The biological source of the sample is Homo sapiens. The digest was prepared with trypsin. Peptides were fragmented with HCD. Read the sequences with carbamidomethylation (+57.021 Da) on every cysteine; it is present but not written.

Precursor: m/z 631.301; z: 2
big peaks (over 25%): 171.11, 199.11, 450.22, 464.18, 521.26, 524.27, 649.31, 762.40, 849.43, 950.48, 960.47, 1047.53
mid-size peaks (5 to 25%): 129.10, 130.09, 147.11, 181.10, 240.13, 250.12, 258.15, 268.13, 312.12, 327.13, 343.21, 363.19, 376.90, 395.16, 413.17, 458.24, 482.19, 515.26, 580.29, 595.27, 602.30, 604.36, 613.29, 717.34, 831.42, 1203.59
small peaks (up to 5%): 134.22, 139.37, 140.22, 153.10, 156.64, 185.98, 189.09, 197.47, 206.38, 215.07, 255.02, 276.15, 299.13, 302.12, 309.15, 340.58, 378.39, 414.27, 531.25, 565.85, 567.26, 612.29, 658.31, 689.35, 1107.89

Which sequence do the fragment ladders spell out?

The neutral mass is 1260.587 Da for the 2+ precursor at m/z 631.301.

y series | from C-terminus | start H2O + H+ (19.018):
y1 147.11: +128.09 = K
y2 276.15: +129.04 = E
y3 363.19: +87.04 = S
y4 450.22: +87.03 = S
y5 521.26: +71.04 = A
y6 649.31: +128.05 = Q
y7 762.40: +113.09 = L/I
y8 849.43: +87.03 = S
y9 950.48: +101.05 = T
y10 1047.53: +97.05 = P
From the last y ion up to MH+: 214.06 = an open gap

Here is the b series, read from the N-terminus and starting from a proton (1.007):
b 215.07: +214.06 = an open gap
b 312.12: +97.05 = P
b 413.17: +101.05 = T
b 613.29: +200.12 = a gap (could be L/I + S, or T + V, in either order)

The steps fix [214.06]PTSLQASSEK, where a mass stands for residues that they leave open. I and L are not distinguished.

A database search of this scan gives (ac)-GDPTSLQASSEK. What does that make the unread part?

The gap of 214.06 is (ac)-GD, calculated 214.059.
Its calculated mass is 1260.583 Da, and the precursor gives 1260.587.

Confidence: 99%
Peak labels: y10++ = 524.27, y8 = 849.43, y9 = 950.48, y6 = 649.31, y5 = 521.26, y7 = 762.40, int PT-CO = 171.11, y4 = 450.22, y10 = 1047.53, int PT = 199.11, y3 = 363.19, y1-H2O = 129.10, y10-H2O++ = 515.26, b5-H2O = 482.19, y1 = 147.11, b4-H2O = 395.16, b3 = 312.12, y8-H2O = 831.42, b4 = 413.17, b6-H2O = 595.27, int PT-H2O = 181.10, b6 = 613.29, y2-H2O = 258.15, y1-NH3 = 130.09, b2 = 215.07, y2 = 276.15, int TS = 189.09